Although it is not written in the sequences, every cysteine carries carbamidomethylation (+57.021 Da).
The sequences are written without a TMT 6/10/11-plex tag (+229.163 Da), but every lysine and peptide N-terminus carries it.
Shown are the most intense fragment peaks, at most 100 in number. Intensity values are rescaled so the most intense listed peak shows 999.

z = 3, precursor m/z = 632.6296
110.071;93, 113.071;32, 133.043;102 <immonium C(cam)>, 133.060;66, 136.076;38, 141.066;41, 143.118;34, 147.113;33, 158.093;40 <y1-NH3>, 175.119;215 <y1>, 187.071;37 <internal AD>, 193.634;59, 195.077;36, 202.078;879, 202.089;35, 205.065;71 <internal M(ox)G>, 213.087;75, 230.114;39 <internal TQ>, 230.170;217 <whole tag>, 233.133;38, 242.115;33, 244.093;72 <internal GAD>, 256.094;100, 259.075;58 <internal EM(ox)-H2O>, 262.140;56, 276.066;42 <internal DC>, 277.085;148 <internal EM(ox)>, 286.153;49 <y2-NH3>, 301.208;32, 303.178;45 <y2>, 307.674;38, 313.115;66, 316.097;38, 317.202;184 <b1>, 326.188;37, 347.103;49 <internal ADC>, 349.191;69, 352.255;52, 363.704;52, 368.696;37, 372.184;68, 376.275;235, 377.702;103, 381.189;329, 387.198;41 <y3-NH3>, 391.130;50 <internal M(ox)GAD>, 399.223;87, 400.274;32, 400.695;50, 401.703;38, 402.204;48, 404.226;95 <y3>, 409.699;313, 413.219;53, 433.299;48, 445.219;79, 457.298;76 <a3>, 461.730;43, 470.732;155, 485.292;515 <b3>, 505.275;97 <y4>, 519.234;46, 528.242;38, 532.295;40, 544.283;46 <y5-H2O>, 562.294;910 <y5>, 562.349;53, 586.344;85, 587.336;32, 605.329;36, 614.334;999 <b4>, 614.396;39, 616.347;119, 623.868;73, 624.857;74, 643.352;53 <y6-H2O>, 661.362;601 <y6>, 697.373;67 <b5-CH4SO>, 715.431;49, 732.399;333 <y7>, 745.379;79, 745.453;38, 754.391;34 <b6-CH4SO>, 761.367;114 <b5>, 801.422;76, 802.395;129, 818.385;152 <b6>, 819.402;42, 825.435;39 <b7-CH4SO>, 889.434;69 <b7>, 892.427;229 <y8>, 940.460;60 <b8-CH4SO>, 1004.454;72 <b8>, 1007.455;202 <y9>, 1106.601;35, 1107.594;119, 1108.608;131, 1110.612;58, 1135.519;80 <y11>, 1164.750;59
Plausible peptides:
  SPAEM(ox)GADCAVGTTQR	99%
Mods: oxidation on M5
Elemental formula: C72[13C]4H127N22[15N]O29S2
Mass error: -2.4 ppm
Explained intensity: 55%
Protein match: glycine dehydrogenase (aminomethyl-transferring) (gcvP, A0A411DL98)
Location: 253-268
Order not fixed by the main ion series: P2-A3

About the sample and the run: The biological source of the sample is Chryseobacterium sp. P567. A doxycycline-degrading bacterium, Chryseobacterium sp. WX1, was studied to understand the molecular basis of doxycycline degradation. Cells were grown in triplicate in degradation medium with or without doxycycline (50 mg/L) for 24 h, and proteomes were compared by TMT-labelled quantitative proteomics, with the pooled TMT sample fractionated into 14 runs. Sample details: strain: WX1; material: cells; time: 24 h; medium: doxycycline degradation medium. Protease: trypsin. These are HCD spectra acquired on Orbitrap Exploris 480.